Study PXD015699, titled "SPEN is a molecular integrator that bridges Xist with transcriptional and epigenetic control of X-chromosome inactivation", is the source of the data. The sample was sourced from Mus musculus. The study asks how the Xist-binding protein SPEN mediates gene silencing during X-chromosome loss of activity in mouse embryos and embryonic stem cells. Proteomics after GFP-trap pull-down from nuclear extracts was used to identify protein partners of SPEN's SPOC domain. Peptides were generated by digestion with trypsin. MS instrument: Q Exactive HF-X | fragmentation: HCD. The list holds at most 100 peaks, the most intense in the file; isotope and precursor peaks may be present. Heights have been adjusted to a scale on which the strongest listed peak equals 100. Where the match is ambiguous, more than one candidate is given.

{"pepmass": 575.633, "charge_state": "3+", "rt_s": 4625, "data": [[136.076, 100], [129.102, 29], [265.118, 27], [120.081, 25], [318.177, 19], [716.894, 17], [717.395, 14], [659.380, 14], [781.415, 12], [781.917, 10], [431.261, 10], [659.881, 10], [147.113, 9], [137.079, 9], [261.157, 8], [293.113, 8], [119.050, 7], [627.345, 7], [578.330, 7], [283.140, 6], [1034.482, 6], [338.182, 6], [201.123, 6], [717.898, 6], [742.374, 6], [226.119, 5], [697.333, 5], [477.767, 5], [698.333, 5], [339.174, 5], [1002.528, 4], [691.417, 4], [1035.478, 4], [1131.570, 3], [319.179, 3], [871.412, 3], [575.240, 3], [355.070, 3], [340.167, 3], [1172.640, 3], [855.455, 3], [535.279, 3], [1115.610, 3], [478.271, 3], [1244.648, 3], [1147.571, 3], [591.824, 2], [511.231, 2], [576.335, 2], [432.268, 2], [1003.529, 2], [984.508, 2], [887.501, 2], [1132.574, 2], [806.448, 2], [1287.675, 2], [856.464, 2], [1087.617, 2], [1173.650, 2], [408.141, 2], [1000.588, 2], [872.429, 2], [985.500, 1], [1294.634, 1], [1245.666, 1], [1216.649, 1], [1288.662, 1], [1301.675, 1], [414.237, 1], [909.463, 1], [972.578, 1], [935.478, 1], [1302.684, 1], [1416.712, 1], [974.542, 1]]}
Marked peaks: 147.113 = y1 +K, 261.157 = y2 +N, 318.177 = y3 +G, 431.261 = y4 +I, 578.330 = y5 +F, 691.417 = y6 +L, 806.448 = y7 +D, 935.478 = y8 +E, 659.380 = y11^2 +LRL, 716.894 = y12^2 +D, 781.415 = y13^2 +E, 293.113 = b2 +YE, 408.141 = b3 +D, 1034.482 = b8, 1147.571 = b9 +L, 1294.634 = b10 +F, 129.102 = y1-H2O, 414.237 = y4-NH3, 265.118 = a2, 120.081 = immonium F, 136.076 = immonium Y, 137.079 = immonium Y iso1, 319.179 = y3 iso1, 432.268 = y4 iso1, 659.881 = y11^2 iso1, 717.395 = y12^2 iso1, 717.898 = y12^2 iso2, 781.917 = y13^2 iso1, 1035.478 = b8 iso1
Leading candidate: YEDLRLEDLFIGNK, probability 99%
Molecular formula: C78H121N19O25; Theoretical neutral mass: 1723.8781 Da; Protein match: Nucleoside diphosphate kinase homolog 7 (Nme7, Q9QXL8); Precursor neutral mass: 1723.877 Da